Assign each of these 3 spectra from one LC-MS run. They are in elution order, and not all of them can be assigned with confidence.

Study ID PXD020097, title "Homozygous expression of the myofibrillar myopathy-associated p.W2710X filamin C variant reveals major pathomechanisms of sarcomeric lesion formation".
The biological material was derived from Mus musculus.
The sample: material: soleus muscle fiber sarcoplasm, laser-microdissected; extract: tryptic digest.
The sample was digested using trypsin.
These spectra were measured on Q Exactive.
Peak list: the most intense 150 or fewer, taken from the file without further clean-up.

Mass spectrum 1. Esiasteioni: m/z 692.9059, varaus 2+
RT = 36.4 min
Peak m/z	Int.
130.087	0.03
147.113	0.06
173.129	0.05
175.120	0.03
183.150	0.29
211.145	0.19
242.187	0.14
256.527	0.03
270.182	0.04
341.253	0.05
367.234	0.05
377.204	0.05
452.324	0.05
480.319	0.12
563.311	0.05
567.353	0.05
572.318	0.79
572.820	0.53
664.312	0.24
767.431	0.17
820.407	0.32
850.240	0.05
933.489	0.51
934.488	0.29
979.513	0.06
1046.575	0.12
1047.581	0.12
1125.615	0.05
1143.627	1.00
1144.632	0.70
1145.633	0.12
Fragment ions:
y1 +K 147.113
y3 +TE 377.204
y6 +SAE 664.312
y7 +K(+27.99) 820.407
y8 +L 933.489
y9 +L 1046.575
y10 +P 1143.627
y10^2+ 572.318
b2 +IK 242.187
b4 +PL 452.324
y1-NH3 130.087
y10-H2O 1125.615
y10-H2O^2+ 563.311
int. PL-CO 183.150
int. PL 211.145
int. LK(+27.99) 270.182
int. PLLK(+27.99) 480.319
int. PLLK(+27.99)S 567.353
y10^2+ isotope 572.820
y8 isotope 934.488
y9 isotope 1047.581
y10 isotope 1144.632
y10 2nd isotope 1145.633
Peptide call: IKPLLK(+27.99)SAETEK 0.90
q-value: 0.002; Stretches of unproven order: I1-K2, S7-E9, T10-E11

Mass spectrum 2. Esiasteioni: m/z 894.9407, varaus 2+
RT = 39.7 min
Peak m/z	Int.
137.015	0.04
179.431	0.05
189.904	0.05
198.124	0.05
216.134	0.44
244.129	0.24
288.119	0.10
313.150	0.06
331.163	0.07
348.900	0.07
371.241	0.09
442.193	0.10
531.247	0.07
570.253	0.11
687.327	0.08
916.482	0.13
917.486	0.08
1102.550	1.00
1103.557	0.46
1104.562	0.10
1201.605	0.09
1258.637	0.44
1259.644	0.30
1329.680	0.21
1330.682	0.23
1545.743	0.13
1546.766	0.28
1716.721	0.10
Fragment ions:
y3 +PVR 371.241
y9 916.482
y11 +GE 1102.550
y12 +V 1201.605
y13 +G 1258.637
y14 +A 1329.680
y16 +SE 1545.743
b2 +(+57.02)-SV 244.129
b3 +S 331.163
b5 +EA 531.247
b7 +GV 687.327
b3-H2O 313.150
b4-H2O 442.193
b6-H2O 570.253
a2 216.134
int. SEA 288.119
y9 isotope 917.486
y11 isotope 1103.557
y11 2nd isotope 1104.562
y13 isotope 1259.644
y14 isotope 1330.682
Peptide call: (+57.02)-SVSEAGVGESSAATQPVR 0.30

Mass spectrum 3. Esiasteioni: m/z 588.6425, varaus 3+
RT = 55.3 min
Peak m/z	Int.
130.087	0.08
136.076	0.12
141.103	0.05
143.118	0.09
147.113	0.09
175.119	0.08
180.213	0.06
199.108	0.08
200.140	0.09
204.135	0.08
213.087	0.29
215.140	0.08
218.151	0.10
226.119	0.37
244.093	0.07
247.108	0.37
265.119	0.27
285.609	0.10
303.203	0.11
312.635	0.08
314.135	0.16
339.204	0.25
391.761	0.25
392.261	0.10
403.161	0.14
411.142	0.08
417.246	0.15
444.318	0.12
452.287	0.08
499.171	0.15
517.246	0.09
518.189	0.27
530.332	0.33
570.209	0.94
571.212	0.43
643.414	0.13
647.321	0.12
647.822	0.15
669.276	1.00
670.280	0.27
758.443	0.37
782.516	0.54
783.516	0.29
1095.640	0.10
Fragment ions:
y1 +K 147.113
y2 +A 218.151
y4 +LL 444.318
y7 +PQI 782.516
y7^2+ 391.761
y10 +PDT 1095.640
b4 499.171
b5 +A 570.209
b5^2+ 285.609
b6 +V 669.276
y1-NH3 130.087
y2-H2O 200.140
int. TP 199.108
int. PD 213.087
int. PQ 226.119
int. PDT 314.135
int. PQI 339.204
int. PQIL 452.287
y7^2+ isotope 392.261
b5 isotope 571.212
b6 isotope 670.280
y7 isotope 783.516
Peptide call: (+57.02)-GSC(+57.02)HAVPDTPQILLAK 0.35